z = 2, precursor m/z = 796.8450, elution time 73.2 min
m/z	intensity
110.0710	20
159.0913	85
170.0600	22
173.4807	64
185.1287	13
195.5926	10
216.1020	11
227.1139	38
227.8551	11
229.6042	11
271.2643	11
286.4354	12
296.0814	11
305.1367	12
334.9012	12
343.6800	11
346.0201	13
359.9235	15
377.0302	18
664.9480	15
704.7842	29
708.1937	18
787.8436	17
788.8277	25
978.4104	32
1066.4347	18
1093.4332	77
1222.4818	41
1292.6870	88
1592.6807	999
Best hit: ALWEDSSNGQMFHA - 90%
Mass error: +1.8 ppm
Bond coverage: 5 of 13
From protein: DNA (cytosine-5)-methyltransferase 1 (DNMT1, P26358)
Residues: 781-794
Assigned peaks: 110.0710 [imm H] | 159.0913 [imm W] | 185.1287 [b2] | 227.1139 [y2] | 704.7842 [y12++] | 787.8436 [p-H2O++] | 978.4104 [y9] | 1093.4332 [y10] | 1222.4818 [y11] | 1592.6807 [p]

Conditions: Biological source: Homo sapiens. Recorded for this sample: run type: fraction series; strain: SK-N-MC expressing HLA-A*02:01; material: cells; health: Ewing sarcoma; treatment: untreated; extract: HLA class I peptides (bb7.2 immunoprecipitation); fraction: 3. The spectra come from peptides that were not subjected to protease digestion. MS/MS acquired on Orbitrap Fusion.